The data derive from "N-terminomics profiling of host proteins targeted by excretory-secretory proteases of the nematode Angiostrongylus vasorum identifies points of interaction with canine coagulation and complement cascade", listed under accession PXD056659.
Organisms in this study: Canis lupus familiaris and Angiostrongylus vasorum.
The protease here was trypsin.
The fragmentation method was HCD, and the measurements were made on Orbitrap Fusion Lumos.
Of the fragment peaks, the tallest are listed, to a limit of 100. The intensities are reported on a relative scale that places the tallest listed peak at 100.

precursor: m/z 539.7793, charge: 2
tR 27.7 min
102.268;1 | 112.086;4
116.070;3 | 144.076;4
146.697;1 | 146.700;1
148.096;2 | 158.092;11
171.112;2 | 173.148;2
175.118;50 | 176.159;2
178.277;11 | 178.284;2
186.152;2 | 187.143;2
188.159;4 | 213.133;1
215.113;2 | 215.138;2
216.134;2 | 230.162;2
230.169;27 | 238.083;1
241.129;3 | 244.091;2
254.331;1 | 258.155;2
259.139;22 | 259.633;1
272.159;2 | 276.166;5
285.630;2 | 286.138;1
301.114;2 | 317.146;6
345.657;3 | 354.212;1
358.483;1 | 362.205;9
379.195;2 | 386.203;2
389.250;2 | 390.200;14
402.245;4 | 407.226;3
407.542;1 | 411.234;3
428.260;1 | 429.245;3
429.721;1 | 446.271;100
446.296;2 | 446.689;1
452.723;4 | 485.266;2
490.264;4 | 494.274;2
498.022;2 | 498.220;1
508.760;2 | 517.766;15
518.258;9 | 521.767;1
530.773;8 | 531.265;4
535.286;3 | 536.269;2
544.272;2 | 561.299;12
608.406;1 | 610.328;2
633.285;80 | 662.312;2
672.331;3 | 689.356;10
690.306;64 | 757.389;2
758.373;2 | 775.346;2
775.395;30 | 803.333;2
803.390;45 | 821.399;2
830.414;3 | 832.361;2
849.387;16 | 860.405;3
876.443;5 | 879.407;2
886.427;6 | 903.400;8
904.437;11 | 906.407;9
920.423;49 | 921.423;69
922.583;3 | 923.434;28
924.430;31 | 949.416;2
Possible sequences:
1. [TMT6plex]-C[Carbamidomethyl]QDGLTR (prob. 0.99)
Mods: a TMT 6/10/11-plex tag on the N-terminus and carbamidomethylation on C1; Chemical formula: C40[13C]4H76N13[15N]O15S; Backbone bonds with an ion: 6 of 6; Termini: one end was not made by the enzyme
Explained peaks: {"112.086": "immonium R-NH3", "158.092": "y1-NH3", "171.112": "int(GL)", "175.118": "y1", "187.143": "int(LT-CO)", "215.138": "int(LT)", "230.169": "intact tag", "244.091": "int(QD)", "258.155": "y2-H2O", "259.139": "y2-NH3", "272.159": "int(GLT)", "276.166": "y2", "286.138": "int(DGL)", "301.114": "int(QDG)", "362.205": "a1", "389.250": "y3", "390.200": "b1", "428.260": "y4-H2O", "429.245": "y4-NH3", "446.271": "y4", "490.264": "a2", "518.258": "b2", "530.773": "precursor-H2O²⁺", "531.265": "precursor-NH3²⁺", "544.272": "y5-NH3", "561.299": "y5", "633.285": "b3", "662.312": "a4", "672.331": "y6-NH3", "689.356": "y6", "690.306": "b4", "775.395": "a5", "803.390": "b5", "876.443": "a6", "886.427": "b6-H2O", "904.437": "b6"}